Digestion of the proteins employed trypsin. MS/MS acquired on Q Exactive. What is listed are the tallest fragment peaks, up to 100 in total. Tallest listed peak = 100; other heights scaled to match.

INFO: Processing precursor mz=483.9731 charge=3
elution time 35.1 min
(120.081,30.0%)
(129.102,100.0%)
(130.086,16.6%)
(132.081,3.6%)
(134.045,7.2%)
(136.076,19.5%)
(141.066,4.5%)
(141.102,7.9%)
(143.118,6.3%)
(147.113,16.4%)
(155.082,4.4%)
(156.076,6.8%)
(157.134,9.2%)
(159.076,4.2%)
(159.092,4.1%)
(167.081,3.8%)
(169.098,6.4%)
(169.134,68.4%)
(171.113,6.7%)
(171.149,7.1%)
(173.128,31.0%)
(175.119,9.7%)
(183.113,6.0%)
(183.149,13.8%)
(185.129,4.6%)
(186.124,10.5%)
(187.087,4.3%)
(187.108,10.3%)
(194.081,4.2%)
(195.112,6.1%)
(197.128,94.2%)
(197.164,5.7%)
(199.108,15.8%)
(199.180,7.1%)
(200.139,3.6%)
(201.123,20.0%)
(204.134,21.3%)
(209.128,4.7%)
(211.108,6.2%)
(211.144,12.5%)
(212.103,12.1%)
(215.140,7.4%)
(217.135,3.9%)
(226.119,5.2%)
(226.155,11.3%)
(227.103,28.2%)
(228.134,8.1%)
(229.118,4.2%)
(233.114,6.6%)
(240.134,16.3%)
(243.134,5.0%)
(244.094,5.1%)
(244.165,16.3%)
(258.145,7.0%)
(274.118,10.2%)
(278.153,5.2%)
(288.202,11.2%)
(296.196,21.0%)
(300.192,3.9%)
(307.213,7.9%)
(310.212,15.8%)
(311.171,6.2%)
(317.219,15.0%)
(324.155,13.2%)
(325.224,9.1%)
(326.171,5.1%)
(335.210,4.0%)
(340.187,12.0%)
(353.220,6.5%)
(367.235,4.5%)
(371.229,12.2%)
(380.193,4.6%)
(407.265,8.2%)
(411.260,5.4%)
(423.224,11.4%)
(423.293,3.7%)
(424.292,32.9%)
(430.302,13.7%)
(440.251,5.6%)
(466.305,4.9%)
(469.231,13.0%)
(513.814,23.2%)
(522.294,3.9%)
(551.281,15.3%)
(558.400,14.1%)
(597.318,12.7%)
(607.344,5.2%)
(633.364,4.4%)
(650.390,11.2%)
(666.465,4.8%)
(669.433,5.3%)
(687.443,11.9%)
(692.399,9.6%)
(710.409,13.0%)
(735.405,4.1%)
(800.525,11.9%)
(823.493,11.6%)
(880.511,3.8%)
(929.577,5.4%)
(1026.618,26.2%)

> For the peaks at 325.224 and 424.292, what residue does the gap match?
The gap is 99.068, which matches valine (V), residue mass 99.068.

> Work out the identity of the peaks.
y1-H2O at 129.102; y1-NH3 at 130.086; y1 at 147.113; y2-H2O at 186.124; y2-NH3 at 187.108; y2 at 204.134; b2-NH3 at 209.128; b2 at 226.155; int(PVV) at 296.196; y3-NH3 at 300.192; b3-H2O at 307.213; y3 at 317.219; b3 at 325.224; int(VPE) at 326.171; int(PEL) at 340.187; int(LEK-H2O) at 353.220; int(LEK) at 371.229; b4-NH3 at 407.265; b4 at 424.292; y4 at 430.302; int(PELE) at 469.231; y9++ at 513.814; int(PVVPE) at 522.294; y5 at 558.400; b6-NH3 at 633.364; b6 at 650.390; y6-H2O at 669.433; y6 at 687.443; int(PELEKL) at 710.409; y7 at 800.525; y8 at 929.577; y9 at 1026.618

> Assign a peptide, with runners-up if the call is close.
- KPVVPELEKLLGK | 0.99

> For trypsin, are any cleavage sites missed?
After K9; 1 in total.

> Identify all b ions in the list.
b2, b3, b4 and b6.

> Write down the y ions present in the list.
y1, y2, y3, y4, y5, y6, y7, y8 and y9.